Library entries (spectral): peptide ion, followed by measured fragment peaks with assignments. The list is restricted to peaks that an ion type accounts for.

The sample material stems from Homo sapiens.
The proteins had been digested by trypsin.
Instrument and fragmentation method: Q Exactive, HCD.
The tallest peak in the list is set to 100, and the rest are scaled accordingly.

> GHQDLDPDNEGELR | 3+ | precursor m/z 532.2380
666.2799 : 100% (b6+)
474.2643 : 84% (y4+)
288.2010 : 63% (y2+)
717.3486 : 62% (y6+)
195.0868 : 48% (b2+)
438.1702 : 46% (b4+)
213.0855 : 44% (int. DP)
175.1180 : 41% (y1+)
603.3074 : 34% (y5+)
551.2534 : 33% (b5+)
832.3754 : 33% (y7+)
465.2169 : 29% (y8++)
456.7041 : 28% (y8-NH3++)
815.3500 : 24% (y7-NH3+)
929.4304 : 22% (y8+)
323.1444 : 21% (b3+)
912.4011 : 21% (y8-NH3+)
456.2578 : 17% (y4-H2O+)
700.3229 : 16% (y6-NH3+)
327.1286 : 15% (int. PDN)
585.2974 : 15% (y5-H2O+)
229.1167 : 15% (int. DL)
472.2018 : 15% (int. QDLD)
523.2621 : 13% (a5+)
201.1213 : 13% (int. DL-CO)
878.3519 : 12% (b8+)
185.0901 : 11% (int. DP-CO)
244.0919 : 10% (int. QD)
417.2443 : 9% (y3+)
344.1428 : 9% (int. DLD)
305.1333 : 8% (b3-H2O+)
167.0918 : 8% (a2+)
How sure: almost certain, 99%